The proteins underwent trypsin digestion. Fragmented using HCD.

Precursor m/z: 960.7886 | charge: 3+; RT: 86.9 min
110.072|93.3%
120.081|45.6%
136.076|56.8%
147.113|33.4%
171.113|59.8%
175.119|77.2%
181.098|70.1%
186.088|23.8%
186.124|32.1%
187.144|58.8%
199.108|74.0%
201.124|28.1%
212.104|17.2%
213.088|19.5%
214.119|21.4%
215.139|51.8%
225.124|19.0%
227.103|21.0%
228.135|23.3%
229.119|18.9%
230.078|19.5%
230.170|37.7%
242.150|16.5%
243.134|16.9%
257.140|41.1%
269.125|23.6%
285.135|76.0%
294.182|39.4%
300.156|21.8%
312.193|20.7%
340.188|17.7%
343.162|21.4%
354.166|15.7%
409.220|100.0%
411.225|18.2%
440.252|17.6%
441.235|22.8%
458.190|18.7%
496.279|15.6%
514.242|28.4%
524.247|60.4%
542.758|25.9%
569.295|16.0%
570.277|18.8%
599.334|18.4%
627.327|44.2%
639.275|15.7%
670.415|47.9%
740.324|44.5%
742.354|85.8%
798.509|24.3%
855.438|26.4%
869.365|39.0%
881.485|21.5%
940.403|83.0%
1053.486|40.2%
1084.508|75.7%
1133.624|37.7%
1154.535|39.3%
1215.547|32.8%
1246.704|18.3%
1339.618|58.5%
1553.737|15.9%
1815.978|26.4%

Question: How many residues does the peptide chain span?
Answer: 26 residues long.

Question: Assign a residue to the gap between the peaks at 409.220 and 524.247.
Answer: The distance between the peaks is 115.027, which fits the residue mass of aspartate (D), 115.027.

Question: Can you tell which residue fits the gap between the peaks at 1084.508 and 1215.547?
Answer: The residue matching the gap of 131.039 is methionine (M), residue mass 131.040.

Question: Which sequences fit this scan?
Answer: HFTAGIDLNDMINVGQTLAETDDYAR
Chance of being right: 99%
Alternatives: none in contention

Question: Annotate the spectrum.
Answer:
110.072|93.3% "immonium H"
120.081|45.6% "immonium F"
136.076|56.8% "immonium Y"
147.113|33.4% "n/a"
171.113|59.8% "internal-GI"
175.119|77.2% "y1"
181.098|70.1% "n/a"
186.088|23.8% "internal-GQ"
186.124|32.1% "internal-NV-CO"
187.144|58.8% "internal-TL-CO"
199.108|74.0% "n/a"
201.124|28.1% "internal-ID-CO"
212.104|17.2% "n/a"
213.088|19.5% "n/a"
214.119|21.4% "internal-NV"
215.139|51.8% "internal-TL"
225.124|19.0% "n/a"
227.103|21.0% "n/a"
228.135|23.3% "internal-LN"
229.119|18.9% "internal-ID"
230.078|19.5% "internal-ND"
230.170|37.7% "n/a"
242.150|16.5% "internal-AGI"
243.134|16.9% "n/a"
257.140|41.1% "a2"
269.125|23.6% "n/a"
285.135|76.0% "b2"
294.182|39.4% "n/a"
300.156|21.8% "n/a"
312.193|20.7% "n/a"
340.188|17.7% "n/a"
343.162|21.4% "internal-DLN"
354.166|15.7% "n/a"
409.220|100.0% "y3"
411.225|18.2% "n/a"
440.252|17.6% "n/a"
441.235|22.8% "n/a"
458.190|18.7% "internal-DLND"
496.279|15.6% "n/a"
514.242|28.4% "b5"
524.247|60.4% "y4"
542.758|25.9% "b10^2"
569.295|16.0% "n/a"
570.277|18.8% "n/a"
599.334|18.4% "a6"
627.327|44.2% "b6"
639.275|15.7% "y5"
670.415|47.9% "n/a"
740.324|44.5% "y6"
742.354|85.8% "b7"
798.509|24.3% "n/a"
855.438|26.4% "b8"
869.365|39.0% "y7"
881.485|21.5% "n/a"
940.403|83.0% "y8"
1053.486|40.2% "y9"
1084.508|75.7% "b10"
1133.624|37.7% "n/a"
1154.535|39.3% "y10"
1215.547|32.8% "b11"
1246.704|18.3% "n/a"
1339.618|58.5% "y12"
1553.737|15.9% "n/a"
1815.978|26.4% "n/a"

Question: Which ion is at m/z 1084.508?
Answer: m/z 1084.508, ion b10, the first 10 residues (HFTAGIDLND), charge 1+.

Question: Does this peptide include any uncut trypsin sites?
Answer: There are none.